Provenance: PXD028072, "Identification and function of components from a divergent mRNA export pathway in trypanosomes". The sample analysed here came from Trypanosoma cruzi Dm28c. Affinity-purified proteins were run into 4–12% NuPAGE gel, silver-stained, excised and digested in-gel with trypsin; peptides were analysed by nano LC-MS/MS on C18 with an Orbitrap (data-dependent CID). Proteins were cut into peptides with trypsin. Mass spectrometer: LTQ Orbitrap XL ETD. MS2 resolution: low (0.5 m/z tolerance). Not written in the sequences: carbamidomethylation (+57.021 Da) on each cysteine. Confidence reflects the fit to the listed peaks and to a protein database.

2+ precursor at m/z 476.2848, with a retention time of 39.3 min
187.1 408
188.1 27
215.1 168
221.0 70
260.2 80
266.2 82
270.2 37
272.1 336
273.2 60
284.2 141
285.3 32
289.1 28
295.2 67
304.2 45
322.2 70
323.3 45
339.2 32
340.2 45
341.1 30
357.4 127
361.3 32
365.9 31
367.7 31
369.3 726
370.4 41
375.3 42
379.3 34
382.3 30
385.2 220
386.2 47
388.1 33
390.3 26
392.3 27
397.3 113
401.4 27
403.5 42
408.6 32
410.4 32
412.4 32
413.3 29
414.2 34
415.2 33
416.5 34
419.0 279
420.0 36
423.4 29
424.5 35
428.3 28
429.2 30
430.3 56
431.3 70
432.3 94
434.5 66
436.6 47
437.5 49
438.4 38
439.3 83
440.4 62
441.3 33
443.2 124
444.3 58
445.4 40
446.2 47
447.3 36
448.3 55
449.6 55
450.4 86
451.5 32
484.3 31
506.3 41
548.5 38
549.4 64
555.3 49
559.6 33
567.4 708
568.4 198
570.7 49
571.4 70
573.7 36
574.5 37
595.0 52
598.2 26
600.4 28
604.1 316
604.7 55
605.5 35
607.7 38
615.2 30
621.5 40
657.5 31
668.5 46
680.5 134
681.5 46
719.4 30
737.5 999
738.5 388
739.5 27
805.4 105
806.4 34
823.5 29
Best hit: DVGLVAIHK (99%)
Elemental formula: C43H74N12O12
Theoretical neutral mass: 950.5549 Da
Backbone bonds with an ion: 8 of 8
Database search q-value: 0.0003
Protein match: Aldehyde dehydrogenase (TCDM_02137, V5BX52)
Position in protein: 171-179
Taxon: Trypanosoma cruzi
Precursor neutral mass: 950.555 Da
Peaks accounted for:
  737.5 y7
  369.3 y7++
  567.4 y5
  187.1 a2
  738.5 y7 M+1
  272.1 b3
  419.0 y8++
  385.2 b4
  568.4 y5 M+1
  215.1 b2
  284.2 y2
  680.5 y6
  397.3 y3
  805.4 b8
  266.2 y2-H2O
  555.3 b6
  386.2 b4 M+1
  668.5 b7
  681.5 y6 M+1
  806.4 b8 M+1
  484.3 b5